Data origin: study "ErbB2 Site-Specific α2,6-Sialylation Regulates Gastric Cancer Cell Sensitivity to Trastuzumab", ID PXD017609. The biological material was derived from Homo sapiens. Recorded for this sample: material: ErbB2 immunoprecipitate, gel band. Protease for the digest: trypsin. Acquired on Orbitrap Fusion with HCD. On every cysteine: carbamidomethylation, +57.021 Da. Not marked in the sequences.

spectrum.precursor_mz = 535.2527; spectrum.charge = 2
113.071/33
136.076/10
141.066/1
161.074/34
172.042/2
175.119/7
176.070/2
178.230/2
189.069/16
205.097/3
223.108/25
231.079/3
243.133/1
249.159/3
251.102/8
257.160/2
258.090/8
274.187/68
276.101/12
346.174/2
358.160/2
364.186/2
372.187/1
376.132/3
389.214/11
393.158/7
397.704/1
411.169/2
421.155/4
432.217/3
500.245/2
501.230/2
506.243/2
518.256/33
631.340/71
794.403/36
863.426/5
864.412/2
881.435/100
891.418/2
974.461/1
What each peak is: 175.119 [y1 +R], 274.187 [y2 +V], 389.214 [y3 +D], 518.256 [y4 +E], 631.340 [y5 +L], 794.403 [y6 +Y], 397.704 [y6++], 881.435 [y7 +S], 189.069 [b2 +GM], 276.101 [b3 +S], 257.160 [y2-NH3], 372.187 [y3-NH3], 500.245 [y4-H2O], 501.230 [y4-NH3], 863.426 [y7-H2O], 864.412 [y7-NH3], 432.217 [y7-H2O++], 258.090 [b3-H2O], 421.155 [b4-H2O], 161.074 [a2], 223.108 [internal SY-CO], 243.133 [internal LE], 251.102 [internal SY], 346.174 [internal SYL-H2O], 358.160 [internal LED], 364.186 [internal SYL], 136.076 [immonium Y]
Best hit: GMSYLEDVR (confidence 99%)
Formula: C45H72N12O16S
Calculated monoisotopic mass: 1068.4910 Da
Error: -0.1 ppm
Backbone bonds with an ion: 7 of 8
Species: Homo sapiens
Precursor neutral mass: 1068.491 Da